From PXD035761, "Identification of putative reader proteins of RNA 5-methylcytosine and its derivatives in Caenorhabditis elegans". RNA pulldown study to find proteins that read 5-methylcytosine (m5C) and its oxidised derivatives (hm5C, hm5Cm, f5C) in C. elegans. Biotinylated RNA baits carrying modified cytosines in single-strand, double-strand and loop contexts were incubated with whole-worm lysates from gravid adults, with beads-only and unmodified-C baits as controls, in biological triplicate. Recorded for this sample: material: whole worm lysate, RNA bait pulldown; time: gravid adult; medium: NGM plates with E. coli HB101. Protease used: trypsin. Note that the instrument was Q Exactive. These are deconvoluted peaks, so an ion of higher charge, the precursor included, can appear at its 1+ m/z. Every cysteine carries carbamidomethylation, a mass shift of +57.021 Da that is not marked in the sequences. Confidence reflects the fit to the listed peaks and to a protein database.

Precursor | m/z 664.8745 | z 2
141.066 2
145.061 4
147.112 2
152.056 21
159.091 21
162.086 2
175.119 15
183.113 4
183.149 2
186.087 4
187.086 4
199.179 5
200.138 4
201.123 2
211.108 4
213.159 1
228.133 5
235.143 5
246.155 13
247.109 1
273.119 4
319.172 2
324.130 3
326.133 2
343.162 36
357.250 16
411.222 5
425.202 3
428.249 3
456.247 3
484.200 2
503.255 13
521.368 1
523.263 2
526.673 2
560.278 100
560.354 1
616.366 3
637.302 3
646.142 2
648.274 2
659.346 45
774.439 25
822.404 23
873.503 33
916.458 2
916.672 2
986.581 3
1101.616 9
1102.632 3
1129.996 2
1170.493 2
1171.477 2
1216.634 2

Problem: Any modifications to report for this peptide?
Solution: Modifications to report: none.

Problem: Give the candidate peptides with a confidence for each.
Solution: LNDIVSATGTPIK, very high, 99%

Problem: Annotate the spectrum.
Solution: {"147.112": "y1+", "200.138": "a2+", "211.108": "b2-NH3+", "228.133": "b2+", "326.133": "b3-NH3+", "343.162": "b3+", "357.250": "y3+", "428.249": "y9-H2O++", "456.247": "b4+", "616.366": "y6+", "774.439": "y8+", "873.503": "y9+", "986.581": "y10+", "1101.616": "y11+"}

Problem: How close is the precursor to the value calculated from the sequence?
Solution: Calculated m/z 664.8746 implies an error of -0.2 ppm.